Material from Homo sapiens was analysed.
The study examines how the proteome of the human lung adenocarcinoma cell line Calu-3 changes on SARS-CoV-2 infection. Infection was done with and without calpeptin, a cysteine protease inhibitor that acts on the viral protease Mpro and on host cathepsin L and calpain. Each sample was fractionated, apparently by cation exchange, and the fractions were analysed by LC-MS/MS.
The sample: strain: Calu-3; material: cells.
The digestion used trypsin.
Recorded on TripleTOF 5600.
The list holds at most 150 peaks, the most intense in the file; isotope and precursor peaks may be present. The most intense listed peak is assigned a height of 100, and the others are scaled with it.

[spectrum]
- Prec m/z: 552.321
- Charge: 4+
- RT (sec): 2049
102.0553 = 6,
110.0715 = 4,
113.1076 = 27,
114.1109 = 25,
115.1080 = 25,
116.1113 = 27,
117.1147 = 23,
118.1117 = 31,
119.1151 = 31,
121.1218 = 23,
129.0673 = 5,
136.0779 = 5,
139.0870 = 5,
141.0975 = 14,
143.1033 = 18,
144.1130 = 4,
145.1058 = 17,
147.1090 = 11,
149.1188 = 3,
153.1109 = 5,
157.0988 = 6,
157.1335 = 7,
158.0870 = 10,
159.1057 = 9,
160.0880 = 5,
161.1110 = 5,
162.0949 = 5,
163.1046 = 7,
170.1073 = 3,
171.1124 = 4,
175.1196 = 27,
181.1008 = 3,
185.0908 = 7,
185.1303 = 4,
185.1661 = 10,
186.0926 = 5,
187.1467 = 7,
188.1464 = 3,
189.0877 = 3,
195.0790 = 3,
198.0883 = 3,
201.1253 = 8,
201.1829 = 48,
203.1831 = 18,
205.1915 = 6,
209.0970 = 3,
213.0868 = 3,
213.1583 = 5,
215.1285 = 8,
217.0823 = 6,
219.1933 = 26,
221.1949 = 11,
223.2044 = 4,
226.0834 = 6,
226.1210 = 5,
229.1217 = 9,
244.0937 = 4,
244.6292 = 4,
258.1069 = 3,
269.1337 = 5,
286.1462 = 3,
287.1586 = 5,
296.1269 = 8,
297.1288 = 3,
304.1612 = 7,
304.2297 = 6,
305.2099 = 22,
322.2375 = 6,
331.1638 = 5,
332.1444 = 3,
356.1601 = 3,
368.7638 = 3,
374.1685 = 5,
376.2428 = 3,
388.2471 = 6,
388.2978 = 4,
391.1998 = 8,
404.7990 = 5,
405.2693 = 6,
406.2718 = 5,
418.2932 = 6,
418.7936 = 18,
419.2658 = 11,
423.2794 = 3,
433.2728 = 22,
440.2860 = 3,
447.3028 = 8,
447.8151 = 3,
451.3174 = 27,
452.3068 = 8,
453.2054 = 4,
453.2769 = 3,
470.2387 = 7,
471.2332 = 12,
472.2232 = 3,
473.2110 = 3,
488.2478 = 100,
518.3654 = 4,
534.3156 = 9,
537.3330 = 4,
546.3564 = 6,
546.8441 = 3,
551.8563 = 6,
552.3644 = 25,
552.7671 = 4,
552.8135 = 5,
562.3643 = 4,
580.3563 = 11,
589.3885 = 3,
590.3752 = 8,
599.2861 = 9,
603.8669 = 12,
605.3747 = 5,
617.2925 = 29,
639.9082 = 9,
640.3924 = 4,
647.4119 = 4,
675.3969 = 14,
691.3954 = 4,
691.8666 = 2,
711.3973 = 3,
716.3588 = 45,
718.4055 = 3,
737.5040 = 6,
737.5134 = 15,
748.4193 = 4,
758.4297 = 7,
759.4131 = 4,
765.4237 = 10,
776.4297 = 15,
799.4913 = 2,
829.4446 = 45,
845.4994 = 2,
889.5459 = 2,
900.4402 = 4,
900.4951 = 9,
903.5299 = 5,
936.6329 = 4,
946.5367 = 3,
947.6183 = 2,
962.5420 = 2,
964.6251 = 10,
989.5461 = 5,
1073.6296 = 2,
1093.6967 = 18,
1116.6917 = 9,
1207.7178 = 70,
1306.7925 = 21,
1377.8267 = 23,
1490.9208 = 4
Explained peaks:
imm. E 102.0553
reporter ion 113.1076
reporter ion 114.1109
reporter ion 115.1080
reporter ion 116.1113
reporter ion 117.1147
reporter ion 118.1117
reporter ion 119.1151
reporter ion 121.1218
internal-GA 129.0673
internal-VG 157.0988
internal-AI-CO 157.1335
internal-VA 171.1124
y1+ 175.1196
internal-PS 185.0908
internal-AI 185.1303
internal-IV-CO 185.1661
internal-SE-CO 189.0877
internal-IV 213.1583
internal-SE 217.0823
internal-EN-H2O 226.0834
internal-EN 244.0937
y4++ 244.6292
internal-GAE 258.1069
y2-H2O+ 286.1462
y2+ 304.1612
y3-NH3+ 374.1685
y3+ 391.1998
b2++ 418.7936
b3++ 447.3028
y4-H2O+ 470.2387
y4+ 488.2478
y5-H2O+ 599.2861
y5+ 617.2925
y6+ 716.3588
b1+ 737.5134
y7+ 829.4446
y8+ 900.4951
b4-NH3+ 947.6183
b4+ 964.6251
b5+ 1093.6967
b6+ 1207.7178
b7+ 1306.7925
b8+ 1377.8267
b9+ 1490.9208
Suggested sequence: (itraq8)-K(itraq8)VGAENVAIVEPSER
ID confidence: confident, 99%
Alternatives: -
Modified residues: an iTRAQ 8-plex tag on the N-terminus and an iTRAQ 8-plex tag on K1
Formula: C82[13C]14H164N26[15N]2O30
Matched intensity: 51%
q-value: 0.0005
Source protein: Sulfide:quinone oxidoreductase, mitochondrial (SQOR, Q9Y6N5)
Measured neutral mass: 2205.255 Da